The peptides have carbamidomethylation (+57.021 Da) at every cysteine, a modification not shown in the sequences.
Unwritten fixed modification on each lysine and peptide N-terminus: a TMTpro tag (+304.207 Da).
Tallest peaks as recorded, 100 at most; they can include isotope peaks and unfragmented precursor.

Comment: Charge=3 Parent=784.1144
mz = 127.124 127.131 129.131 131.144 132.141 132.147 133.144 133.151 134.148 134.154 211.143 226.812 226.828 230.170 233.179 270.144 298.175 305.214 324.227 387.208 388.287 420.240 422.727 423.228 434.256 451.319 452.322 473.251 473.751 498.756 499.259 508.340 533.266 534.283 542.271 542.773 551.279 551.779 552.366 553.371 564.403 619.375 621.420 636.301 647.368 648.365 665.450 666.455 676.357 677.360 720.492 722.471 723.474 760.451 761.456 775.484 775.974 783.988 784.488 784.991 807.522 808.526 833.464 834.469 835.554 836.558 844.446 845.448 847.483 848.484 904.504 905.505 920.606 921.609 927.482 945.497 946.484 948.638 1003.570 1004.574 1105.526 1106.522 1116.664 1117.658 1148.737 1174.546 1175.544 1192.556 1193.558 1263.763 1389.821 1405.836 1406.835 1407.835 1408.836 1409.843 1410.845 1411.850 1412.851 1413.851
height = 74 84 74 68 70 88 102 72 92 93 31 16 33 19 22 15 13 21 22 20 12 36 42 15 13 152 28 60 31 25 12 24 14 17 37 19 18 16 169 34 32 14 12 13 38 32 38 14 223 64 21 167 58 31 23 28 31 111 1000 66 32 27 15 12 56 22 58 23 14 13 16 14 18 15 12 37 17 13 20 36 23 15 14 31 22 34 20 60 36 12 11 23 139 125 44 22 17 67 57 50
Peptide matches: {"EGGQPATCSPLLLGITK": 0.99}
PTMs: only the fixed ones
Elemental formula: C91[13C]14H178N22[15N]4O31S
Theoretical neutral mass: 2349.3223 Da
Error: -0.4 ppm
Intensity explained: 46%
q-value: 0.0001
Protein match: DNA-directed RNA polymerase subunit beta' (rpoC, Q6MJ10)
Taxon: Bdellovibrio bacteriovorus
Measured neutral mass: 2349.321 Da
Order taken from the database: G2-Q4, P5-A6, P10-L11
Fragment annotation: y1+ (451.319); y2+ (552.366); y3+ (665.450); y4+ (722.471); y5+ (835.554); y6+ (948.638); y10+ (1405.836); b1+ (434.256); b4+ (676.357); b6+ (844.446); b7+ (945.497); b8+ (1105.526); b9+ (1192.556); y3-H2O++ (324.227); b7-H2O+ (927.482); b9-H2O+ (1174.546); a4+ (648.365); PL internal (211.143); PAT internal (270.144); SPL internal (298.175); whole tag (305.214); reporter (127.124); reporter (127.131); reporter (129.131); reporter (131.144); reporter (132.141); reporter (132.147); reporter (133.144); reporter (133.151); reporter (134.148); reporter (134.154); y1+ 13C (452.322); y2+ 13C (553.371); y3+ 13C (666.455); b4+ 13C (677.360); y4+ 13C (723.474); y5+ 13C (836.558); b6+ 13C (845.448); b8+ 13C (1106.522); b9-H2O+ 13C (1175.544); b9+ 13C (1193.558)
Apparently also in the isolation window: DNLLSGVLK (2+), giving b2+ (534.283); y2+ (564.403); b3+ (647.368); y4+ (720.492); b4+ (760.451); y5+ (807.522); b5+ (847.483); b6+ (904.504); y6+ (920.606); b7+ (1003.570)

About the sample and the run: The sample was obtained from Bdellovibrio bacteriovorus HD100. Conditions of this sample: strain: HD100 and K-12 MG1655; material: cell pellet; genotype: wild type; medium: Ca/HEPES buffer. Enzyme used for proteolysis: trypsin. The mass spectrometer was Orbitrap Fusion Lumos.